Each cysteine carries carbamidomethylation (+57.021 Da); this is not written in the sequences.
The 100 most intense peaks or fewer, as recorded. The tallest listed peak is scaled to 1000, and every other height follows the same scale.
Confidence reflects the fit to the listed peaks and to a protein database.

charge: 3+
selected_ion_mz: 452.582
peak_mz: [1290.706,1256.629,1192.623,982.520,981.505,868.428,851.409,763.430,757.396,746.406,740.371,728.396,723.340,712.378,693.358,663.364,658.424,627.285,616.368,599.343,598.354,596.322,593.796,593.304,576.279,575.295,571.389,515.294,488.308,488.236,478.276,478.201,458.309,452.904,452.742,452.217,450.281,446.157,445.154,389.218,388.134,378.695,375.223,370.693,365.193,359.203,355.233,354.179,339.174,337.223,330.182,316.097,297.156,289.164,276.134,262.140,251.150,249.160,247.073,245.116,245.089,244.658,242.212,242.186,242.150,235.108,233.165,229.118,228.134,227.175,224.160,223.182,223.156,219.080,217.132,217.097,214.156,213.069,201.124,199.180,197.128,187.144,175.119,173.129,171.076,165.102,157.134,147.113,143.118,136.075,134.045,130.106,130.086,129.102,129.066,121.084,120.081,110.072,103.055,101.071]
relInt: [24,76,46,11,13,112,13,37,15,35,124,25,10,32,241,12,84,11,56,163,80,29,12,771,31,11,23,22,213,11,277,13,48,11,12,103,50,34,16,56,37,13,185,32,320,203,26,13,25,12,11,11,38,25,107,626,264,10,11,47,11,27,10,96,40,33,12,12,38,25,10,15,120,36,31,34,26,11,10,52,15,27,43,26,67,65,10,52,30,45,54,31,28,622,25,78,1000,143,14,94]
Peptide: HLNLDFQLIKD
Estimated confidence: 0.99
Modifications: none; Formula: C62H98N16O18; Calculated mass: 1354.7245 Da; Share of listed intensity explained: 69%; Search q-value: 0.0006; Measured neutral mass: 1354.724 Da; Order not fixed by the main ion series: H1-L2
Fragment annotation: 120.08 (imm. F); 593.30 (b5); 262.14 (y2); 365.19 (b3); 478.28 (b4); 251.15 (b2); 488.31 (y4); 375.22 (y3); 599.34 (y5-NH3); 110.07 (imm. H); 740.37 (b6); 223.16 (a2); 868.43 (b7); 276.13 (FQ internal); 242.19 (IK internal); 101.07 (imm. Q); 598.35 (y5-H2O); 121.08 (imm. F iso1); 616.37 (y5); 389.22 (FQL internal); 134.05 (y1); 199.18 (LI-CO internal); 450.28 (a4); 245.12 (y2-NH3); 242.15 (QL internal); 228.13 (LN internal); 297.16 (b5 2+); 763.43 (y6); 746.41 (y6-NH3); 370.69 (b6 2+); 712.38 (a6); 576.28 (b5-NH3); 244.66 (y4 2+); 214.16 (QL-CO internal); 355.23 (QLI internal); 227.18 (LI internal); 981.51 (b8); 851.41 (b7-NH3); 229.12 (LD internal); 575.30 (b5-H2O); 224.16 (a2 iso1); 201.12 (LD-CO internal); 723.34 (b6-NH3)

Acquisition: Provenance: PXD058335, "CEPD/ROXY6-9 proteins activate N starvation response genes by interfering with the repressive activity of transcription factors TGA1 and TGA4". The sample was taken from Arabidopsis thaliana. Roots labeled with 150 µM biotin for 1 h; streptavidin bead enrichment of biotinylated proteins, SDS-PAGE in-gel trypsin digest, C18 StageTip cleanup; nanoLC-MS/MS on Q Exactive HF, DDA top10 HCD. Recorded for this sample: strain: Col-0; material: root; treatment: biotin 150 µM, 1 h; extract: streptavidin pull-down of biotinylated proteins. The proteins were cleaved with trypsin. Measurements were performed with Q Exactive HF as the instrument. The peak lists were processed by MaxQuant, which moves fragments of known charge to their 1+ m/z.